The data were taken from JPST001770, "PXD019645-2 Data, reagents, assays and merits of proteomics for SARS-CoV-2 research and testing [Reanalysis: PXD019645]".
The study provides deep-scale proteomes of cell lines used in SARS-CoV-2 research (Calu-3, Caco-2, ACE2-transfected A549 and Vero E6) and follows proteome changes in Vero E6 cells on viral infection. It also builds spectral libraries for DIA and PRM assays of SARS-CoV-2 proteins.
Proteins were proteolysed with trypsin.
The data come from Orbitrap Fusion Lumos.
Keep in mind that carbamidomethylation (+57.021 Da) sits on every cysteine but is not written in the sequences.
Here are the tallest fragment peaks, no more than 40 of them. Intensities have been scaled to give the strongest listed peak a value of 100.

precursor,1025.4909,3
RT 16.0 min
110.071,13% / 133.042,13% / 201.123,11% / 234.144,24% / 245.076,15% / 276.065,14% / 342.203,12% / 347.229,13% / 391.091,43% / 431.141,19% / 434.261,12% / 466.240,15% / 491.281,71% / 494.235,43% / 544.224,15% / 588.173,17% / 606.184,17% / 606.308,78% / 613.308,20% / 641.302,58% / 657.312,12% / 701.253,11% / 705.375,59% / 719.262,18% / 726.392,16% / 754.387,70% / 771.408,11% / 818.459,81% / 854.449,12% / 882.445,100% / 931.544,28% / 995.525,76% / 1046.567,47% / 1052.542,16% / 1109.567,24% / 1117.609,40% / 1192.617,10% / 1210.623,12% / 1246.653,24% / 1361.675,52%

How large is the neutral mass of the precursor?
Neutral mass: 3073.451 Da; formula: (m/z − 1.00728) × 3.

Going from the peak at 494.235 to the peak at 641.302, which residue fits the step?
Taking the difference yields 147.067, in agreement with phenylalanine (F), residue mass 147.068.

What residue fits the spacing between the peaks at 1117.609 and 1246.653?
A difference of 129.044 is observed; it matches glutamate (E), residue mass 129.043.

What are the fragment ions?
y2 (234.14), y3 (347.23), y4 (434.26), y5 (491.28), y6 (606.31), y7 (705.38), y8 (818.46), y9 (931.54), y10 (1046.57), y11 (1117.61), y12 (1246.65), y13 (1361.68), b5 (494.24), b6 (641.30), b7 (754.39), b8 (882.45), b9 (995.53), b10 (1052.54), b11 (1109.57), b12 (1210.62), b12-H2O (1192.62), a5 (466.24), a6 (613.31), a7 (726.39), a8 (854.45), int. SL (201.12), int. DE (245.08), int. CD (276.07), int. DIL (342.20), int. CDD (391.09), int. DEAD (431.14), immonium H (110.07), immonium C(cam) (133.04)

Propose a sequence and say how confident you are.
GGELHFLQIGGTCDDIDEADILVDGSLSK
P(correct): 0.99

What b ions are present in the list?
b5, b6, b7, b8, b9, b10, b11 and b12.

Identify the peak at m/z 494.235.
At m/z 494.235 the ion is b5, which denotes the first 5 residues (GGELH), charge 1+.